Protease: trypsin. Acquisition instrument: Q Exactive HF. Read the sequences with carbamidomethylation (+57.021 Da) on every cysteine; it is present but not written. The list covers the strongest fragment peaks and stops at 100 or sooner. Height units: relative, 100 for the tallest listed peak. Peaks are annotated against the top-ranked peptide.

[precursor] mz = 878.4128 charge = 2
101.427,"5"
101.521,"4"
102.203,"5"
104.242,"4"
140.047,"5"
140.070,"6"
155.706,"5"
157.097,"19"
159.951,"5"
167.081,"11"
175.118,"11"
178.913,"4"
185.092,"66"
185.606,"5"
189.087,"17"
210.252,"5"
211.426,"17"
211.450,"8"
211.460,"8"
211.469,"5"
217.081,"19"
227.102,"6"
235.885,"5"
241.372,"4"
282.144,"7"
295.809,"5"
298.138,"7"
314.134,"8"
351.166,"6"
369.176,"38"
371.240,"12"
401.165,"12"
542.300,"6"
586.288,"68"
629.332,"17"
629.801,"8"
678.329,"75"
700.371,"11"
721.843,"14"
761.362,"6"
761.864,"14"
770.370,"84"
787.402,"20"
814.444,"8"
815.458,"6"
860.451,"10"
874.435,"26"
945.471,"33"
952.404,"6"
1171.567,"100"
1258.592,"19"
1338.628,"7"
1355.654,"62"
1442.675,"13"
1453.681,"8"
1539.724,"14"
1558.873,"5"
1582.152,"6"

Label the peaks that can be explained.
175.118 (y1); 371.240 (y3); 542.300 (y5); 629.332 (y6); 700.371 (y7); 787.402 (y8); 874.435 (y9); 1355.654 (y14); 678.329 (y14 2+); 1442.675 (y15); 721.843 (y15 2+); 1539.724 (y16); 770.370 (y16 2+); 217.081 (b2); 314.134 (b3); 401.165 (b4); 1338.628 (y14-NH3); 761.362 (y16-H2O 2+); 761.864 (y16-NH3 2+); 189.087 (a2); 157.097 (internal PS-CO); 167.081 (internal PS-H2O); 185.092 (internal PS); 227.102 (internal EP)

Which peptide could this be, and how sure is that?
SEPSASPEPSSASGNPVR
P(correct): 0.99